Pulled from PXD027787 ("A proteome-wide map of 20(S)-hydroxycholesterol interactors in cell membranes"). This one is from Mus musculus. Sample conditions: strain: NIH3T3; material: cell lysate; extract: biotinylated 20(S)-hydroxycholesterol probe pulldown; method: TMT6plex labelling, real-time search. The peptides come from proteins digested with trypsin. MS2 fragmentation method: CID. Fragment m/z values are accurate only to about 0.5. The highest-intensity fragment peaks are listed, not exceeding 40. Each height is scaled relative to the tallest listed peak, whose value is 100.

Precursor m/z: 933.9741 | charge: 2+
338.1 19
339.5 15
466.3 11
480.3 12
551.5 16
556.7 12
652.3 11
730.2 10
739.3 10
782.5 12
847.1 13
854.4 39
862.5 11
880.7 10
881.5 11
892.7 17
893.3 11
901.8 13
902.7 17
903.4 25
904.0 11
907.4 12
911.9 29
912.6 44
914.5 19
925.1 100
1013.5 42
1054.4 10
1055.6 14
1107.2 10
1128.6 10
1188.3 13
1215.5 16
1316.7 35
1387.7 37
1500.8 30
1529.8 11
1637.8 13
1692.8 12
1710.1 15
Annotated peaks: y2 +YR at 338.1; y8 at 912.6; y9 +T at 1013.5; y10 +D at 1128.6; y11 +S at 1215.5; y12 +T at 1316.7; y13 +A at 1387.7; y14 +L at 1500.8; b2 +(+229.16)-HL at 480.3; b3 +A at 551.5; b4 +T at 652.3; b5 +S at 739.3; b6 +D at 854.4; b13 at 1529.8; b14 +Y at 1692.8; b14^2 at 847.1; precursor-H2O^2 at 925.1
First choice: (+229.16)-HLATSDTLASSSEYR, 99%
Error: +0.8 ppm
Explained intensity: 59%
Backbone bonds with an ion: 9 of 14
Taxon: Mus musculus
Observed mass: 1865.934 Da